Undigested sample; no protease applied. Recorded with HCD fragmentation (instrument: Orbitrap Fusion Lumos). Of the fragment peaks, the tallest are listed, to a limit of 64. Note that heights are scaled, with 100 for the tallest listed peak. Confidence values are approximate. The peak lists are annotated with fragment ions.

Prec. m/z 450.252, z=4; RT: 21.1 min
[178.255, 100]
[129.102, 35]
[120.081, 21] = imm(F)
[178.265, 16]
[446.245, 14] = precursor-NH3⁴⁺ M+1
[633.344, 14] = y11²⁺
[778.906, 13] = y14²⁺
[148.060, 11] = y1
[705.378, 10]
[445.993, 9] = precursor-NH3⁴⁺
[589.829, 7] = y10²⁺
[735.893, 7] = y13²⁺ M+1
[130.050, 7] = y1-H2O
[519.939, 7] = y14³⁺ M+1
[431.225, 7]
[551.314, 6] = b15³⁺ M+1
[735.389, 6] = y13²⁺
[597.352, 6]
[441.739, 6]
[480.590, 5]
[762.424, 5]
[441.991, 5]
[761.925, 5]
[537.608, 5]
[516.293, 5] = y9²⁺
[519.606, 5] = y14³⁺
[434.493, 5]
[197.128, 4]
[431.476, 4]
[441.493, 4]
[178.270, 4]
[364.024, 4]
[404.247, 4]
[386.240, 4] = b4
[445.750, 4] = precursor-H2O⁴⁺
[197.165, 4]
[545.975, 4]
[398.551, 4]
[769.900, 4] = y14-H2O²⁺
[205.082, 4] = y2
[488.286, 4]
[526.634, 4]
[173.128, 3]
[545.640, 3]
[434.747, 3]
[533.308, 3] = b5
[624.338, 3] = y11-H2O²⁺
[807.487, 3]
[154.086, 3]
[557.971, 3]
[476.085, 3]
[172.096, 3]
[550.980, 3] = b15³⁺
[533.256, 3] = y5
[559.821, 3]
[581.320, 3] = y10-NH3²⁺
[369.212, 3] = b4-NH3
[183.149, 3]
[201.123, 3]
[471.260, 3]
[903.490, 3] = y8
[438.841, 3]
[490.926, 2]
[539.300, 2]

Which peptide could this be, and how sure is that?
KLSGFSFKKNKKEAGE
Probability correct: 0.99

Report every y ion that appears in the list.
y1, y2, y5, y8, y9, y10, y11, y13 and y14.

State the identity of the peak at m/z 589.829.
The ion y10²⁺ accounts for m/z 589.829: the last 10 residues (FKKNKKEAGE), charge 2+.

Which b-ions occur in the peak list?
b4, b5 and b15.

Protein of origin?
Myristoylated alanine-rich C-kinase substrate (MARCKS, P29966), residues 165 to 180.